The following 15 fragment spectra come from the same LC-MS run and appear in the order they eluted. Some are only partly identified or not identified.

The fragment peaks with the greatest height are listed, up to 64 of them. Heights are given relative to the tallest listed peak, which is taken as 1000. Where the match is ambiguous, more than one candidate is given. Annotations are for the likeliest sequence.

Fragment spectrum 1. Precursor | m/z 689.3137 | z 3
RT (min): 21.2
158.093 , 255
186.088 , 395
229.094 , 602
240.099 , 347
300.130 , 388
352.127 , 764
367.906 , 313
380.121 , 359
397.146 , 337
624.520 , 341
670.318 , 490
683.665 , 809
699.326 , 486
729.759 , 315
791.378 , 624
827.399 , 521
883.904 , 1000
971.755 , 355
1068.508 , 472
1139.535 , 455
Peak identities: 158.093: internal NA-CO, 186.088: internal NA, 229.094: b(3), 300.130: b(4), 397.146: b(5)-NH3, 670.318: y(5), 791.378: y(14)²⁺, 883.904: y(16)²⁺, 1068.508: y(9), 1139.535: y(10)
Proposed sequence: GGNANANAEQANNAVEHQEK
Reliability: very likely
Chemical formula: C81H128N30O34
Monoisotopic mass: 2064.9209 Da
Precursor error: -0.8 ppm
Residues whose order the peaks leave open: G1-N3, N5-A6, N7-Q10, N12-V15, E16-K20

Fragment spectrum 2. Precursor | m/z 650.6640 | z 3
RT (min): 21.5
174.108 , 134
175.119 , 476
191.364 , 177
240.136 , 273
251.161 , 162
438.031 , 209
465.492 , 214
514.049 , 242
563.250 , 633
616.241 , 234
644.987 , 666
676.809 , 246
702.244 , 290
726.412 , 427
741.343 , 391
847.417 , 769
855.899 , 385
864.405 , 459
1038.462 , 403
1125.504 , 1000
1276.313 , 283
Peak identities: 175.119: y(1), 240.136: b(2)-NH3, 563.250: y(10)²⁺, 644.987: precursor-NH3³⁺, 676.809: y(13)²⁺, 726.412: b(7), 741.343: y(14)²⁺, 847.417: y(16)²⁺, 864.405: y(7), 1038.462: y(9), 1125.504: y(10)
Proposed sequence: KQLVEAGVSSSSETEKDR
Reliability: very likely
Chemical formula: C79H136N24O33
Monoisotopic mass: 1948.9702 Da
Precursor error: +0.0 ppm
Residues whose order the peaks leave open: K1-Q2, L3-V4, A6-G7, S12-D17

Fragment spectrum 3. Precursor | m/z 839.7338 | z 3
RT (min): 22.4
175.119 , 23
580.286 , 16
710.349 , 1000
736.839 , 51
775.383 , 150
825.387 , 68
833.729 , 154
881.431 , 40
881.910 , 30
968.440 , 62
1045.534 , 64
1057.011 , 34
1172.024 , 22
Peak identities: 175.119: y(1), 580.286: internal PNRPD, 736.839: b(14)²⁺, 775.383: y(16)²⁺, 833.729: precursor-H2O³⁺, 881.431: y(18)²⁺, 968.440: b(9), 1045.534: y(11), 1172.024: b(24)²⁺
Proposed sequence: SSVDPNRPDSSSSRPGSTPSSSGLR
Reliability: toss-up

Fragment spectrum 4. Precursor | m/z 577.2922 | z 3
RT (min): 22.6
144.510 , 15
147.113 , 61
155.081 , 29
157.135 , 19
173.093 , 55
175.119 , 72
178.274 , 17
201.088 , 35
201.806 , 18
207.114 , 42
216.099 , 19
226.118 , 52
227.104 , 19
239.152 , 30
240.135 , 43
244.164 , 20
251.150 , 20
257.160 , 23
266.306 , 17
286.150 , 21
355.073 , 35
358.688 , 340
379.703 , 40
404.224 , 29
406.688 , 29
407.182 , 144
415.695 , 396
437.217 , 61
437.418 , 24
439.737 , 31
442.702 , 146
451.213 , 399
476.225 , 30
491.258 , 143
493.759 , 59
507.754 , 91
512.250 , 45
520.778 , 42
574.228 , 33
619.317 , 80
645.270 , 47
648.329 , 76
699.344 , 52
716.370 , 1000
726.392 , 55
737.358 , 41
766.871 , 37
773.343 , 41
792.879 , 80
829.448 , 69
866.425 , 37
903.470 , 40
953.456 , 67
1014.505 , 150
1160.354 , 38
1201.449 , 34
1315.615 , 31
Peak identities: 175.119: y(1), 216.099: internal QS, 226.118: internal PQ, 239.152: b(2)-H2O, 240.135: b(2)-NH3, 257.160: b(2), 286.150: y(2)-NH3, 358.688: y(6)²⁺, 404.224: y(3), 406.688: b(7)-H2O²⁺, 407.182: b(7)-NH3²⁺, 415.695: b(7)²⁺, 437.217: internal HDAL, 442.702: b(8)-NH3²⁺, 451.213: b(8)²⁺, 491.258: b(4), 507.754: b(9)²⁺, 619.317: y(5), 699.344: y(6)-NH3, 716.370: y(6), 737.358: y(13)²⁺, 792.879: y(14)-NH3²⁺, 829.448: y(7), 1014.505: b(9)
Proposed sequence: KQSFSHDALPQSTQR
Reliability: near certain
Chemical formula: C73H116N24O25
Monoisotopic mass: 1728.8543 Da
Precursor error: +0.2 ppm
Residues whose order the peaks leave open: K1-Q2, S3-F4, S5-D7, Q11-S12, T13-Q14

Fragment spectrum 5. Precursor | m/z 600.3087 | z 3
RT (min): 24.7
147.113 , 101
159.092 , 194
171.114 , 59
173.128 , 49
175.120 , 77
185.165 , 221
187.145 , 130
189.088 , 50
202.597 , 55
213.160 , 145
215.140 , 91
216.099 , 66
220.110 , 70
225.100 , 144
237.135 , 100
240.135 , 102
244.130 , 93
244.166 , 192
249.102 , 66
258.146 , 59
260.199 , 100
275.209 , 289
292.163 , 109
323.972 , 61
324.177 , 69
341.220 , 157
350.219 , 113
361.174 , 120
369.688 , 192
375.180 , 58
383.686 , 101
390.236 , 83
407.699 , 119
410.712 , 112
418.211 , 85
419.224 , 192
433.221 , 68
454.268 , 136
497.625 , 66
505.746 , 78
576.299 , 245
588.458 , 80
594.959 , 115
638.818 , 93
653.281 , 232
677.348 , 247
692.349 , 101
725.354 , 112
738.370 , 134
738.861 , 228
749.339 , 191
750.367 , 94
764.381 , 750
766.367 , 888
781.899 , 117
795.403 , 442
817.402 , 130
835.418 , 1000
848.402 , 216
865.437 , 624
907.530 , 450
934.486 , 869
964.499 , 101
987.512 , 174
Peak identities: 147.113: y(1), 159.092: immonium W, 171.114: internal VA, 185.165: internal LV-CO, 189.088: internal ST, 213.160: internal LV, 216.099: internal TN, 240.135: internal VAS-H2O, 244.130: internal DK, 258.146: internal VAS, 275.209: y(2), 383.686: b(6)²⁺, 390.236: y(3), 418.211: y(8)²⁺, 433.221: b(7)²⁺, 576.299: y(5), 653.281: b(5), 677.348: y(6), 738.370: a(6), 749.339: b(6)-NH3, 764.381: y(7), 766.367: b(6), 817.402: y(8)-H2O, 835.418: y(8), 848.402: b(7)-NH3, 865.437: b(7), 934.486: y(9), 964.499: b(8)
Proposed sequence: WNHTNLVVASTGEDKK
Reliability: near certain
Chemical formula: C78H123N23O26
Monoisotopic mass: 1797.9010 Da
Precursor error: +1.8 ppm
Residues whose order the peaks leave open: W1-N5, G12-E13

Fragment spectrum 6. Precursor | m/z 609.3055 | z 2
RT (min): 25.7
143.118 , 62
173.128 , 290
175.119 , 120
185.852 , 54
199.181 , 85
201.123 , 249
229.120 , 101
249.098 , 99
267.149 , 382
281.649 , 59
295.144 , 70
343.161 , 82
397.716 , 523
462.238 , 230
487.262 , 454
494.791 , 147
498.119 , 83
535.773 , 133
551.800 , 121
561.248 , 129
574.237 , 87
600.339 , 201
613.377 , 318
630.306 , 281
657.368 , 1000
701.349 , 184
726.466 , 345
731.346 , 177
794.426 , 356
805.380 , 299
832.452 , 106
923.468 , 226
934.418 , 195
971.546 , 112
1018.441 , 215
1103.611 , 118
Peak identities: 175.119: y(1), 267.149: a(2), 295.144: b(2), 397.716: y(7)²⁺, 462.238: y(8)²⁺, 487.262: y(4), 535.773: y(9)²⁺, 561.248: b(4), 657.368: y(6), 731.346: b(6), 794.426: y(7), 923.468: y(8)
Proposed sequence: FFEHGLPSQR
Reliability: near certain
Chemical formula: C56H80N16O15
Monoisotopic mass: 1216.5989 Da
Precursor error: -2.0 ppm
Residues whose order the peaks leave open: G5-L6, P7-Q9

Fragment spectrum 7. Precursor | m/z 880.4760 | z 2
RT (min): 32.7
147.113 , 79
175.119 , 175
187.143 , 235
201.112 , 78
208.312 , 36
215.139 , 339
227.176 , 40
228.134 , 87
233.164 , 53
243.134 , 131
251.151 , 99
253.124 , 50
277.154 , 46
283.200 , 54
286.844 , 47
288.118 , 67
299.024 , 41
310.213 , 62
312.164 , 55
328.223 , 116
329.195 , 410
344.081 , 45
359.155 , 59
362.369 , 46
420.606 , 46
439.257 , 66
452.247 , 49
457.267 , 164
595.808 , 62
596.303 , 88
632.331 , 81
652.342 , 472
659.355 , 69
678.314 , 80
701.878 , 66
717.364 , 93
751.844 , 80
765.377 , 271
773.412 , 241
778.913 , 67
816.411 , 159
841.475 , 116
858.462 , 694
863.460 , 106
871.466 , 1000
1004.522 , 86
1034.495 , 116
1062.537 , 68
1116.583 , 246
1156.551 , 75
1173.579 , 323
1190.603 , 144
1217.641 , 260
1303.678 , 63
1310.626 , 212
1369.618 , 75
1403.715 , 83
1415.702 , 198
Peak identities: 175.119: y(1), 187.143: a(2), 215.139: b(2), 227.176: internal LI, 243.134: internal IE, 310.213: b(3)-H2O, 312.164: y(3)-NH3, 328.223: b(3), 329.195: y(3), 439.257: b(4)-H2O, 457.267: b(4), 595.808: y(11)²⁺, 652.342: y(12)²⁺, 773.412: y(14)²⁺, 816.411: y(7)-NH3, 871.466: precursor-H2O²⁺, 1173.579: y(11)-NH3, 1190.603: y(11), 1303.678: y(12), 1415.702: y(13)-NH3
Proposed sequence: TLIELGSNVNAYRPGR
Reliability: very likely
Chemical formula: C76H126N24O24
Monoisotopic mass: 1758.9377 Da
Precursor error: -0.1 ppm
Residues whose order the peaks leave open: T1-L2, G6-R13, P14-G15

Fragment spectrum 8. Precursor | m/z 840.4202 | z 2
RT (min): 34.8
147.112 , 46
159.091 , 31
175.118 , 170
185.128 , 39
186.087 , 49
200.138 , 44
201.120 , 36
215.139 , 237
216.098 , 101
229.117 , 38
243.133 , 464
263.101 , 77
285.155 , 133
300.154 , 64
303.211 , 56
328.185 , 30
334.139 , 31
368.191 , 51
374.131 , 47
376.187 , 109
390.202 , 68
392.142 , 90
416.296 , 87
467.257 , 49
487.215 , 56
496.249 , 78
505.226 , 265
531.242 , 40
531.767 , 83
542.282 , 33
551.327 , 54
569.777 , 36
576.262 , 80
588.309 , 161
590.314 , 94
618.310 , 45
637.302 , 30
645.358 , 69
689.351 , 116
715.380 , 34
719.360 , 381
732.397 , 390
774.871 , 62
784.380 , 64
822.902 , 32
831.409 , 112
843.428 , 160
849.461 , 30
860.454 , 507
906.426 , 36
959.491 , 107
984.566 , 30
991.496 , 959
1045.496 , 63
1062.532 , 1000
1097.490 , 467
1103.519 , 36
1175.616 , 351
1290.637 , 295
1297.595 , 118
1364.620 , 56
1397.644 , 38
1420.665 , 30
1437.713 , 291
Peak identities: 175.118: y(1), 185.128: internal LA, 215.139: a(2), 216.098: internal QS, 229.117: internal DL, 243.133: b(2), 263.101: internal FD, 300.154: internal DLA, 303.211: y(2), 374.131: internal EFD-H2O, 376.187: internal FDL, 390.202: b(3), 392.142: internal EFD, 416.296: y(3), 487.215: b(4)-H2O, 496.249: y(8)²⁺, 505.226: b(4), 531.767: y(9)²⁺, 588.309: y(10)²⁺, 590.314: a(5), 618.310: b(5), 637.302: y(11)-NH3²⁺, 645.358: y(5), 689.351: b(6), 715.380: y(6)-NH3, 719.360: y(12)²⁺, 732.397: y(6), 774.871: y(13)-H2O²⁺, 831.409: precursor-H2O²⁺, 843.428: y(7)-NH3, 860.454: y(7), 991.496: y(8), 1045.496: y(9)-NH3, 1062.532: y(9), 1175.616: y(10), 1290.637: y(11), 1420.665: y(12)-NH3, 1437.713: y(12)
Proposed sequence: LEFDLAMQSNDLKR
Reliability: near certain
Chemical formula: C72H118N20O24S
Monoisotopic mass: 1678.8349 Da
Precursor error: -5.4 ppm
Residues whose order the peaks leave open: L1-E2, N10-D11

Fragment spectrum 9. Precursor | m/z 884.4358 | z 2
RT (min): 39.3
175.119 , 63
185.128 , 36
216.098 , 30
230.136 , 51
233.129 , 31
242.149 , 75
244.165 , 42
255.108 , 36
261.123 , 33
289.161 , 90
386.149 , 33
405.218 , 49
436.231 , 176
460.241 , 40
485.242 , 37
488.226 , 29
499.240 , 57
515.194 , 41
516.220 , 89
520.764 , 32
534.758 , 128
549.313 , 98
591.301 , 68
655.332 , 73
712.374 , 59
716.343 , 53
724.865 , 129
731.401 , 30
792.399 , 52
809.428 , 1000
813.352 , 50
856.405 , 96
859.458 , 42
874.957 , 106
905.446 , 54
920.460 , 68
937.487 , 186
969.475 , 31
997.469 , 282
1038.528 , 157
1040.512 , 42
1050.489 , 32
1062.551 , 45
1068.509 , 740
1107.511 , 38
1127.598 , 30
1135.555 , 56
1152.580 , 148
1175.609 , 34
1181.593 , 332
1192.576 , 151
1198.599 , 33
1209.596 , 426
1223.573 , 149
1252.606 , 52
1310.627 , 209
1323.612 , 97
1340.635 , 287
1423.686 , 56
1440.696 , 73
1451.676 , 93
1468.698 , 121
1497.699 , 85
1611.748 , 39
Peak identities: 244.165: y(2), 499.240: y(8)²⁺, 549.313: y(5), 997.469: y(8), 1223.573: y(10), 1310.627: y(11), 1423.686: y(12)
Proposed sequence: TKDLSPEDFWFSAPK
Reliability: very likely
Chemical formula: C83H118N18O25
Monoisotopic mass: 1766.8516 Da
Precursor error: +3.1 ppm
Residues whose order the peaks leave open: T1-D3, P6-E7, D8-W10, F11-A13, P14-K15

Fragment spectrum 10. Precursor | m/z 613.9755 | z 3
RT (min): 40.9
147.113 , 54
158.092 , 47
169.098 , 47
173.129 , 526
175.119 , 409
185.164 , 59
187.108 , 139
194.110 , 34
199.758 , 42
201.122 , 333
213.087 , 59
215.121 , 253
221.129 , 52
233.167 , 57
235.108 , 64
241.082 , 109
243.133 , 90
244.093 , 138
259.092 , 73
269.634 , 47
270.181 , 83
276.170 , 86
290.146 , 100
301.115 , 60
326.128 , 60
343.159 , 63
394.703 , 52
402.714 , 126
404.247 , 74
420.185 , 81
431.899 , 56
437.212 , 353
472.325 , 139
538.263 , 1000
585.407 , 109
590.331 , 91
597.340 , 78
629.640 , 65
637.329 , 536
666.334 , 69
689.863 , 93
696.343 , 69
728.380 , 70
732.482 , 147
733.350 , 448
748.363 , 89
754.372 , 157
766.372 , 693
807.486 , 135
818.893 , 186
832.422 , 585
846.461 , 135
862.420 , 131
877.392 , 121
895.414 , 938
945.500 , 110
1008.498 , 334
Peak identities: 158.092: y(1)-NH3, 173.129: internal VT-CO, 175.119: y(1), 187.108: a(2), 201.122: internal VT, 241.082: internal EE-H2O, 243.133: internal LE, 244.093: internal DQ, 259.092: internal EE, 269.634: y(4)²⁺, 276.170: internal FK, 290.146: y(2), 343.159: internal DQV, 420.185: y(3)-NH3, 437.212: y(3), 538.263: y(4), 637.329: y(5), 733.350: b(6), 748.363: y(6)-H2O, 766.372: y(6), 832.422: b(7), 895.414: y(7), 945.500: b(8), 1008.498: y(8)
Proposed sequence: VDFKDQVLEEVTFDR
Reliability: near certain
Chemical formula: C82H126N20O28
Monoisotopic mass: 1838.9050 Da
Precursor error: -0.2 ppm
Residues whose order the peaks leave open: V1-Q6

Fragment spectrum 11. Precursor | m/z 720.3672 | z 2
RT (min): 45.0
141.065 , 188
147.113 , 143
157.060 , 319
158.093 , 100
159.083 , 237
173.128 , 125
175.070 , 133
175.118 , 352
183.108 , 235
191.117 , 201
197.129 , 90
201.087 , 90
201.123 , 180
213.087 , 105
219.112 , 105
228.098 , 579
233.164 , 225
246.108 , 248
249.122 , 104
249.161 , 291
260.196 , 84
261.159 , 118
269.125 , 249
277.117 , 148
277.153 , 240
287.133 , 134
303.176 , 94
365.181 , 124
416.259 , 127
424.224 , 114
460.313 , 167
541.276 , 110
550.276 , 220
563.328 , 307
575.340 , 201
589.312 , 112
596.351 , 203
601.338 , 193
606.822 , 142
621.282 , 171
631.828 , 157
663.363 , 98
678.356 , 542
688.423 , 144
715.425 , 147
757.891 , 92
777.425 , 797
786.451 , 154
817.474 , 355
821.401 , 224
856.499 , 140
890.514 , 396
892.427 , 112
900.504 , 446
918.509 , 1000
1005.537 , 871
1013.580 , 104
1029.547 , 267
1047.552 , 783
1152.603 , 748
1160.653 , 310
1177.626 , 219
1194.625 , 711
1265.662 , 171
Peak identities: 147.113: y(1), 157.060: b(2)-H2O, 175.070: b(2), 228.098: b(3)-H2O, 246.108: b(3), 260.196: y(2), 460.313: y(4), 575.340: y(5), 688.423: y(6), 817.474: y(7), 900.504: y(8)-H2O, 918.509: y(8), 1029.547: y(9)-H2O, 1047.552: y(9), 1194.625: y(10), 1265.662: y(11)
Proposed sequence: SSAFETELDSLLK
Reliability: near certain
Chemical formula: C63H102N14O24
Monoisotopic mass: 1438.7191 Da
Precursor error: +0.5 ppm
Residues whose order the peaks leave open: S10-L11

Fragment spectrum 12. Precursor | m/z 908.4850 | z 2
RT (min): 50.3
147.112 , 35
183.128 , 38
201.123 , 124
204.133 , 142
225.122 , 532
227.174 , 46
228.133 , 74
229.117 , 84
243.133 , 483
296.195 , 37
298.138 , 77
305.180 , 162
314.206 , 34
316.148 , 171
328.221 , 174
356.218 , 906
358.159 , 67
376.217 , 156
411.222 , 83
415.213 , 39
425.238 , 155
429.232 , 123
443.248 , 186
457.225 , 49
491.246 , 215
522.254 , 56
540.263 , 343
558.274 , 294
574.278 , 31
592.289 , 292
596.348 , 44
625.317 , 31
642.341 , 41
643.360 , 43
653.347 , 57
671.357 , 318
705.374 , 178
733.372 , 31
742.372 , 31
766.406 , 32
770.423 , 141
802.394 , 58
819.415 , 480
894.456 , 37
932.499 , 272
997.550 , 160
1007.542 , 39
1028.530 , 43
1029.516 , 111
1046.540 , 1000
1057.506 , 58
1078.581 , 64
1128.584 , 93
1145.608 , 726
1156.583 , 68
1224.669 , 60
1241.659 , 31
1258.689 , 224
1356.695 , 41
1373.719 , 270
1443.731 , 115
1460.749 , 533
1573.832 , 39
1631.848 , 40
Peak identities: 147.112: y(1), 201.123: internal LS, 204.133: y(2), 225.122: b(2)-H2O, 227.174: internal LL, 228.133: internal NL, 229.117: internal DL, 243.133: b(2), 296.195: internal LLS-H2O, 298.138: internal LSD-H2O, 305.180: y(3), 314.206: internal LLS, 316.148: internal LSD, 328.221: a(3), 356.218: b(3), 376.217: y(4), 415.213: internal SDLV, 425.238: b(4)-H2O, 429.232: internal LLSD, 443.248: b(4), 491.246: y(5), 540.263: b(5)-H2O, 558.274: b(5), 574.278: y(6)-H2O, 592.289: y(6), 643.360: a(6), 653.347: b(6)-H2O, 671.357: b(6), 705.374: y(7), 770.423: b(7), 802.394: y(8)-NH3, 819.415: y(8), 932.499: y(9), 997.550: b(9), 1028.530: y(10)-H2O, 1029.516: y(10)-NH3, 1046.540: y(10), 1128.584: y(11)-NH3, 1145.608: y(11), 1224.669: b(11), 1241.659: y(12)-NH3, 1258.689: y(12), 1356.695: y(13)-NH3, 1373.719: y(13), 1443.731: y(14)-NH3, 1460.749: y(14), 1573.832: y(15)
Proposed sequence: [+42.0106]-SLLSDLVNLNLTDATGK
Reliability: near certain
Chemical formula: C78H134N20O29
Monoisotopic mass: 1814.9626 Da
Precursor error: -3.9 ppm
Residues whose order the peaks leave open: S1-L2

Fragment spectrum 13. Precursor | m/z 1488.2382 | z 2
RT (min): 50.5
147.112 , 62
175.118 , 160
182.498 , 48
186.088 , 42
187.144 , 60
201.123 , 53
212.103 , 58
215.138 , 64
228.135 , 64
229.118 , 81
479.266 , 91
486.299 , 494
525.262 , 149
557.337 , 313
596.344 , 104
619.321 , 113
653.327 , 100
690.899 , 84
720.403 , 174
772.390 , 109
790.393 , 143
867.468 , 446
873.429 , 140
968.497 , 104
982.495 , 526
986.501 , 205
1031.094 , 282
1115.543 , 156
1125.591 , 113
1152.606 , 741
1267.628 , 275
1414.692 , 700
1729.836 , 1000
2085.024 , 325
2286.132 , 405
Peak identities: 175.118: y(1), 187.144: a(2), 201.123: internal LS, 215.138: b(2), 229.118: internal ID, 486.299: y(4), 557.337: y(5), 720.403: y(6), 772.390: b(8)-H2O, 790.393: b(8), 867.468: y(7), 873.429: b(9)-H2O, 982.495: y(8), 1115.543: b(11)-H2O, 1152.606: y(10), 1267.628: y(11), 1414.692: y(12), 1729.836: y(15), 2085.024: y(18)
Proposed sequence: TLSSTAQTTIEIDSLFDGIDFYAPITR
Reliability: very likely
Chemical formula: C133H207N31O46
Monoisotopic mass: 2974.4811 Da
Precursor error: -6.5 ppm
Residues whose order the peaks leave open: T1-L2, S3-T8, I10-I12, D13-L15, G18-I19, P24-T26

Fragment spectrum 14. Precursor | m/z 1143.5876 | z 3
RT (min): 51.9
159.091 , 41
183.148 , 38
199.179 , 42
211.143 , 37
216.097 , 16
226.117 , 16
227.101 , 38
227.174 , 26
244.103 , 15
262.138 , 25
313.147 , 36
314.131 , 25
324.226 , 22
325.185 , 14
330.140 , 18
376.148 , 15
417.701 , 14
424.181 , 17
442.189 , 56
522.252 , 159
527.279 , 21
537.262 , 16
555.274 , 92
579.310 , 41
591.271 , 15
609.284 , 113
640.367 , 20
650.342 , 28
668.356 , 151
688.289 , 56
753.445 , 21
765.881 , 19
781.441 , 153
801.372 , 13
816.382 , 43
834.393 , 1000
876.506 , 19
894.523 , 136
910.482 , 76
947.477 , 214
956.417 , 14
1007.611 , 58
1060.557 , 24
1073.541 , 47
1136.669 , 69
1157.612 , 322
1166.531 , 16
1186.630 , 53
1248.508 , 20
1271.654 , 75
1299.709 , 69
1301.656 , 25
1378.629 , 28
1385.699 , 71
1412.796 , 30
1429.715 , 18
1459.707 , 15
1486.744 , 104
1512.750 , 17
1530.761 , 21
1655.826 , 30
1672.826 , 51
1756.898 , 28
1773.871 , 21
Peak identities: 159.091: immonium W, 183.148: internal LP-CO, 199.179: a(2), 211.143: internal LP, 216.097: internal SQ, 226.117: internal PQ, 227.101: internal PE, 227.174: b(2), 262.138: y(2), 313.147: internal PQS, 314.131: internal PES, 324.226: b(3), 325.185: internal NPI, 330.140: internal TNN, 376.148: internal PYD, 417.701: y(7)²⁺, 442.189: internal PESQ, 522.252: y(4), 555.274: internal PESQL, 579.310: y(10)²⁺, 591.271: y(5)-H2O, 609.284: y(5), 640.367: a(6), 650.342: b(6)-H2O, 668.356: b(6), 688.289: internal PQSPYD, 753.445: a(7), 781.441: b(7), 816.382: y(7)-H2O, 834.393: y(7), 876.506: b(8)-H2O, 894.523: b(8), 947.477: y(8), 1007.611: b(9), 1060.557: y(9), 1157.612: y(10), 1271.654: y(11), 1299.709: b(11), 1385.699: y(12), 1412.796: b(12), 1486.744: y(13), 1672.826: y(14), 1773.871: y(15)
Proposed sequence: ILPESQLILEYIDQTWTNNPILPQSPYDK
Reliability: near certain
Chemical formula: C158H242N36O49
Monoisotopic mass: 3427.7551 Da
Precursor error: -4.1 ppm
Residues whose order the peaks leave open: E4-Q6, E10-Y11, D13-Q14, P23-Q24, P26-Y27, D28-K29

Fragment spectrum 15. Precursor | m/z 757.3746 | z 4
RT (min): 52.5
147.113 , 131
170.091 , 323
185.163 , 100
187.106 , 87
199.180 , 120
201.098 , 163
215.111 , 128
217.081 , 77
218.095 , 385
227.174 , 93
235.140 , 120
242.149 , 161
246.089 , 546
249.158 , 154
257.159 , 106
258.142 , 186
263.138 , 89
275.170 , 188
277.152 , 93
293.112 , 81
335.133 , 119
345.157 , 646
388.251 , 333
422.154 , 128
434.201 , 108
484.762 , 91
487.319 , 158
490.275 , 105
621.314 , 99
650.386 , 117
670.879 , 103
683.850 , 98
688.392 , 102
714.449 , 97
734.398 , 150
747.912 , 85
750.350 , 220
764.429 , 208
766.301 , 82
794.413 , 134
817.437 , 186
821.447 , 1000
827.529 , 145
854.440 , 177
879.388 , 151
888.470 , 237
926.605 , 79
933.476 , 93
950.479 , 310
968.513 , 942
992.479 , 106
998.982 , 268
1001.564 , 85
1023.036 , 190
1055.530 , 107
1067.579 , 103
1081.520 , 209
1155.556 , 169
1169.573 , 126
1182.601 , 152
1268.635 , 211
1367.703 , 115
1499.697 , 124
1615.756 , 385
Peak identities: 147.113: y(1), 217.081: internal TD, 218.095: a(2), 242.149: internal IQ, 246.089: b(2), 257.159: y(2)-H2O, 258.142: y(2)-NH3, 263.138: internal VY, 275.170: y(2), 293.112: internal YE, 335.133: internal GNY, 345.157: b(3), 388.251: y(3), 422.154: internal YEE, 434.201: internal GNYV, 484.762: y(8)²⁺, 487.319: y(4), 490.275: internal PHALA, 650.386: y(5), 750.350: b(13)²⁺, 764.429: y(6), 766.301: b(6), 821.447: y(7), 879.388: b(7), 968.513: y(8), 1067.579: y(9), 1182.601: y(10), 1499.697: b(13)
Proposed sequence: NMVYEEIMPHALALMTDVFGNYVIQK
Reliability: near certain
Chemical formula: C137H212N32O39S3
Monoisotopic mass: 3025.4752 Da
Precursor error: -1.9 ppm
Residues whose order the peaks leave open: N1-M2, Y4-E6, M8-A13, L14-T16
Looks chimeric with: VLDSNVNQALDVLADILQNSK, charge 3, m/z 757.07; its peaks: 817.437: y(7), 888.470: y(8), 1001.564: y(9), 1169.573: b(11), 1268.635: b(12)

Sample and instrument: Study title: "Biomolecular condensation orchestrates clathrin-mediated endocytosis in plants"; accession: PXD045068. Sample source (organism): Arabidopsis thaliana. The study asks how the disordered TPLATE complex subunits AtEH1 and AtEH2 drive biomolecular condensation during clathrin-mediated endocytosis in plants. Proximity labelling with AtEH1 fused to TurboID in Arabidopsis cell suspension cultures identified proximal proteins, compared against a large set of TurboID experiments with unrelated baits. Protein cleavage by trypsin. The instrument was Q Exactive.